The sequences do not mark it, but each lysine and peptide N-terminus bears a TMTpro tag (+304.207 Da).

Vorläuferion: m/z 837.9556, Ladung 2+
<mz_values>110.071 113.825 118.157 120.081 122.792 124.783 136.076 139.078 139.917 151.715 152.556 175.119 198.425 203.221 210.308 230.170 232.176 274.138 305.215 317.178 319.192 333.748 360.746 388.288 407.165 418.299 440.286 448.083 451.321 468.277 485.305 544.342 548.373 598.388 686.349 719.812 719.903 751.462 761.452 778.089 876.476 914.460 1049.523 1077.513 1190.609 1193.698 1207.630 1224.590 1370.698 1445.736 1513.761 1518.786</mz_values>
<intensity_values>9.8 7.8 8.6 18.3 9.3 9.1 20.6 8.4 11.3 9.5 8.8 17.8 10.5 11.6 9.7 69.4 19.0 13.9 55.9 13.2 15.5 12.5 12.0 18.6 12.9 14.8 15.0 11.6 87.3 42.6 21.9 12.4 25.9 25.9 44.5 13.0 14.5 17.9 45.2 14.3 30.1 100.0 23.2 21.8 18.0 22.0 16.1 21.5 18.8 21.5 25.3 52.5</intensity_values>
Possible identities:
- YW(+31.99)LDYFK: 90%
Formula: C70[13C]14H117N11[15N]4O20
Precursor error: +1.0 ppm
Share of listed intensity explained: 49%
Organism: Mus musculus
Residues the ladder does not order: none
Marked peaks: 914.46 = b4, 451.32 = y1, 305.22 = cleaved tag, 761.45 = y3, 686.35 = b2, 468.28 = b1, 876.48 = y4, 598.39 = y2, 1049.52 = a5, 1077.51 = b5, 1224.59 = b6, 136.08 = imm. Y, 120.08 = imm. F, 1190.61 = y6-NH3, 1207.63 = y6, 440.29 = a1

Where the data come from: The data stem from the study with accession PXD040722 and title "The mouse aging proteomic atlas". Material from Mus musculus was analysed. Sample details: strain: C57BL/6J; genotype: wild type; mixed in run: ages 6, 15, 24 and 30 months. Digested with trypsin. Run on Orbitrap Fusion Lumos.